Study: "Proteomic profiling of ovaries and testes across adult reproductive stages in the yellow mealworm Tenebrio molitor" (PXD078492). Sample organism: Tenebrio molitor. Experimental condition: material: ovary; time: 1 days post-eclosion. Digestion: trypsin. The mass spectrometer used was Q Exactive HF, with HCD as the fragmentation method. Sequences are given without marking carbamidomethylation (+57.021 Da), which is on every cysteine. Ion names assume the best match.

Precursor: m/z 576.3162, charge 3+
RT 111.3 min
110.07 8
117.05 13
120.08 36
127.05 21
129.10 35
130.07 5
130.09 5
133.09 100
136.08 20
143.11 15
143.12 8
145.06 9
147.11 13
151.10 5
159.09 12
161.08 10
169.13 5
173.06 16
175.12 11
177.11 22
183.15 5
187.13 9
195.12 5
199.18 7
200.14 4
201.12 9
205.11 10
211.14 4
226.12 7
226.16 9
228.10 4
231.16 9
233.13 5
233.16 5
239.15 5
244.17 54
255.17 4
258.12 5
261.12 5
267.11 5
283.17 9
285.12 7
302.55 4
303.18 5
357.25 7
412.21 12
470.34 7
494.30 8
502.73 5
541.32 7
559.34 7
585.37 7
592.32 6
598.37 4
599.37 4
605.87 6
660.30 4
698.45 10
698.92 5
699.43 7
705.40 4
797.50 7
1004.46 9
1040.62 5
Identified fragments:
  147.11 y1 +K
  244.17 y2 +P
  357.25 y3 +L
  470.34 y4 +I
  585.37 y5 +D
  698.45 y6 +I
  797.50 y7 +V
  605.87 y11(2+)
  698.92 y12(2+) +W
  173.06 b2 +GD
  129.10 y1-18
  130.09 y1-17
  226.16 y2-18
  145.06 a2
  159.09 imm. W
Rank 1: GDGTWAVDKVIDILPK 0.99
Chemical formula: C79H127N19O24
Calculated mass: 1725.9301 Da
Backbone bonds with an ion: 10 of 15
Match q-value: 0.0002
Protein match: Uncharacterized protein (GEV33_010743, A0A8J6L5V1)
Location: 495-510
Species: Tenebrio molitor